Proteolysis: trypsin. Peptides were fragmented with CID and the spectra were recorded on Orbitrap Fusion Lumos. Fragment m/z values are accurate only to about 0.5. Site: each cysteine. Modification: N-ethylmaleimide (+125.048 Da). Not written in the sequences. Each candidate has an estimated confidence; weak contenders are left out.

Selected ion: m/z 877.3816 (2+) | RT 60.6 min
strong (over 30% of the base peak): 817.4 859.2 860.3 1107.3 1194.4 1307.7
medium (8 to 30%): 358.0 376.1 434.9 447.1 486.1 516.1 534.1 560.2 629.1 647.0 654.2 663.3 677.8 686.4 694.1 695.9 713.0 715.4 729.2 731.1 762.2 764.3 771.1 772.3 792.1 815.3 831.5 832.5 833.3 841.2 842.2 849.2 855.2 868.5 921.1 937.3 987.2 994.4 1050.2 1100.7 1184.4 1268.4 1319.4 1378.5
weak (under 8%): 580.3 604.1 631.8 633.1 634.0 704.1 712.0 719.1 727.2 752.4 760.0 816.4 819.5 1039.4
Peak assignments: 434.9 [y3]; 534.1 [y4]; 663.3 [y5]; 792.1 [y6]; 921.1 [y7]; 1050.2 [y8]; 1107.3 [y9]; 1194.4 [y10]; 1307.7 [y11]; 654.2 [y11++]; 1378.5 [y12]; 376.1 [b3]; 447.1 [b4]; 560.2 [b5]; 647.0 [b6]; 704.1 [b7]; 833.3 [b8]; 1319.4 [b12]; 516.1 [y4-H2O]; 358.0 [b3-H2O]; 629.1 [b6-H2O]; 815.3 [b8-H2O]; 868.5 [precursor-H2O++]
Best candidate: DPYALSGEEEEVMER (confidence 0.99)
Error: -1.5 ppm
Bonds covered: 10 of 14
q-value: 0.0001
Observed mass: 1752.749 Da
Residues the ladder does not order: D1-Y3, M13-R15